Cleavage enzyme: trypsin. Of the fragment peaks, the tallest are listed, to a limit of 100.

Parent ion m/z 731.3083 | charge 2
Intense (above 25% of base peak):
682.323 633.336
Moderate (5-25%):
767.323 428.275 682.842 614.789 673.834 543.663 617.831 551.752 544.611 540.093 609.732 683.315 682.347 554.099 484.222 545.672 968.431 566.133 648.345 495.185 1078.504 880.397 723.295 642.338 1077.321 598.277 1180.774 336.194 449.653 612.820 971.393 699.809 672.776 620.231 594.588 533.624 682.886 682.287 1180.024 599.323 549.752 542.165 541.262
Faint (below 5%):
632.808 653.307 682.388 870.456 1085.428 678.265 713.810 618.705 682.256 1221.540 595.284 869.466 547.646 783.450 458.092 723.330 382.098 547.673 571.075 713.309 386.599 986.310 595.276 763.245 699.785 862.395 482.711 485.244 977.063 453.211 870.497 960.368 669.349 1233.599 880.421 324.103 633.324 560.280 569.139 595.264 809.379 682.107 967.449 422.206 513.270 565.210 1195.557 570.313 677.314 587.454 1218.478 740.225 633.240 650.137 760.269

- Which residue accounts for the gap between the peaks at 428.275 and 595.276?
  The match is serine (S) with phosphorylation: gap 167.001, residue mass 166.998.

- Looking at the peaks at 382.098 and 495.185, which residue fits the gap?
  That is a gap of 113.087, so it matches leucine or isoleucine (L/I) (residue mass 113.084).

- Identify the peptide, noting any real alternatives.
  * S[Phospho]VDISLGDS[Phospho]PRR (prob. 0.99)

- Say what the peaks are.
  * 428.275 = y_3
* 595.276 = y_4
* 767.323 = y_6
* 880.397 = y_7
* 967.449 = y_8
* 484.222 = y_8²⁺
* 1195.557 = y_10
* 598.277 = y_10²⁺
* 382.098 = b_3
* 495.185 = b_4
* 669.349 = y_6-H3PO4
* 862.395 = y_7-H2O
* 869.466 = y_8-H3PO4
* 595.264 = b_11-H3PO4²⁺
* 682.323 = precursor-H3PO4²⁺

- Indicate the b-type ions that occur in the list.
  b3 and b4.

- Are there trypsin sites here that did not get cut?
  1 skipped, after R11.

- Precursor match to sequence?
  A theoretical m/z of 731.3104 puts the error at -2.8 ppm.